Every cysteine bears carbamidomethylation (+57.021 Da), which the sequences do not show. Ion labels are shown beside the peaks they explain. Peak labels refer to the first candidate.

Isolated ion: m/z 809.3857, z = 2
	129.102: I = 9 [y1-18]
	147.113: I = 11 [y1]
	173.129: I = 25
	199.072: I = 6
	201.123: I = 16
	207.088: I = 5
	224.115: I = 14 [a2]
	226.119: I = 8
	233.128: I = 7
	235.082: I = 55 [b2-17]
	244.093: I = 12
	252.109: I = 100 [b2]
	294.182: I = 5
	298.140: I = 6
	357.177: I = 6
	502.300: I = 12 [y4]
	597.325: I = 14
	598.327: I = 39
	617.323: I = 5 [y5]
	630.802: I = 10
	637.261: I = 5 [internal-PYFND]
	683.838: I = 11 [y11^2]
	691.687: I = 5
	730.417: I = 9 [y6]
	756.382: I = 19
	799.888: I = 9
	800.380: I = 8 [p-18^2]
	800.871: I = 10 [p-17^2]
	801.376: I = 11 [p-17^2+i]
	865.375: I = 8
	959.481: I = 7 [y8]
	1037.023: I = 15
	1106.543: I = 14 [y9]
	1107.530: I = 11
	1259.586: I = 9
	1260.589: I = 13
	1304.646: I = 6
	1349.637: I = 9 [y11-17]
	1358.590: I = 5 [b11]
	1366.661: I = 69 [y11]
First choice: NHPYFNDLDNQIK (99%)
Calculated mass: 1616.7583 Da
Intensity explained: 59%
Bond coverage: 8 of 12
Protein match: Cyclin-dependent kinase 1 (CDK1, P06493)
Organism: Homo sapiens
Observed mass: 1616.757 Da
Residues whose order the peaks leave open: N1-H2, P3-Y4, N6-D7, N10-Q11

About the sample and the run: The analysed material came from Homo sapiens. Experimental condition: run type: fraction series; strain: Hep3B; material: cells; health: hepatocellular carcinoma; method: Q Exactive, data-dependent LC-MS/MS; fraction: fraction 1. Note that fragmentation was by HCD.